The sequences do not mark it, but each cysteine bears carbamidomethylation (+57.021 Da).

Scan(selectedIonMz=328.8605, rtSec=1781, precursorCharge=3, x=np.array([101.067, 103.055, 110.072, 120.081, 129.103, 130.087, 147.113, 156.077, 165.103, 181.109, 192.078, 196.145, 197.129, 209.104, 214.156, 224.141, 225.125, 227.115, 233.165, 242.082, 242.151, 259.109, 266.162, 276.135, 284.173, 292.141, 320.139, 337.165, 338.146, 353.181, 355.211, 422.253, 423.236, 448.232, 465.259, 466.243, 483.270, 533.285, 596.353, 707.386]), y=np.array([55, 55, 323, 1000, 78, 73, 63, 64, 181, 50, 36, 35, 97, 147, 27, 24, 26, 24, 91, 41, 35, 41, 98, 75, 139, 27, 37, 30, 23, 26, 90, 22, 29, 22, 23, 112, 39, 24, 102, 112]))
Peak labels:
147.113: y1+ +K
284.173: y2+ +H
355.211: y3+ +A
483.270: y4+ +Q
596.353: y5+ +L
129.103: y1-H2O+
130.087: y1-NH3+
266.162: y2-H2O+
465.259: y4-H2O+
466.243: y4-NH3+
707.386: y6-NH3+
233.165: a2+
181.109: internal AH-CO
209.104: internal AH
214.156: internal QL-CO
242.151: internal QL
276.135: internal FQ
337.165: internal QAH
110.072: Imm-H
120.081: Imm-F
Proposed sequence: LFQLQAHK
Probability: 99%
Intensity explained: 75%; Bond coverage: 5 of 7; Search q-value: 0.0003; Order taken from the database: L1-Q3

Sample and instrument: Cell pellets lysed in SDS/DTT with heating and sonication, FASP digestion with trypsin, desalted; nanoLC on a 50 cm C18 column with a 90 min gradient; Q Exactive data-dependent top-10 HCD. The enzyme used for digestion was trypsin. The instrument was Q Exactive.